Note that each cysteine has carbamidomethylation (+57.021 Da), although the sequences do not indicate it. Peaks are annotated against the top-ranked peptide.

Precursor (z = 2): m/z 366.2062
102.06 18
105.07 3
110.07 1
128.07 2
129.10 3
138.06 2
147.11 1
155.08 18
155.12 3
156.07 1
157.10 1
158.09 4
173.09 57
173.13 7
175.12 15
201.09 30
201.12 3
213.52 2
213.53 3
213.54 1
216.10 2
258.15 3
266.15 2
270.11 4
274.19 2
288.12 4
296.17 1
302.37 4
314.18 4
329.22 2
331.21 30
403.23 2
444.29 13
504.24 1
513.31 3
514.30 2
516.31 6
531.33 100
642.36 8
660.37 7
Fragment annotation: immonium E 102.06 | internal-GV-CO 129.10 | internal-GV 157.10 | y1-NH3 158.09 | a2 173.09 | internal-SL-CO 173.13 | y1 175.12 | b2 201.09 | internal-SL 201.12 | internal-SLG 258.15 | b3-H2O 270.11 | y2 274.19 | b3 288.12 | y3-NH3 314.18 | y3 331.21 | y4 444.29 | y5-H2O 513.31 | y5-NH3 514.30 | y5 531.33 | y6-H2O 642.36 | y6 660.37
Peptide: AESLGVR
ID confidence: 0.99
Alternative assignments: n/a
Modified residues: none
Chemical formula: C30H54N10O11
Theoretical neutral mass: 730.3974 Da
Precursor mass error: +0.7 ppm
Bonds covered: 6 of 6

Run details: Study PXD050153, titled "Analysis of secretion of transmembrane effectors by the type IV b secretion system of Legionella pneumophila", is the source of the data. The material is from Legionella pneumophila. Protein digestion was performed with trypsin. Instrument: Q Exactive, HCD.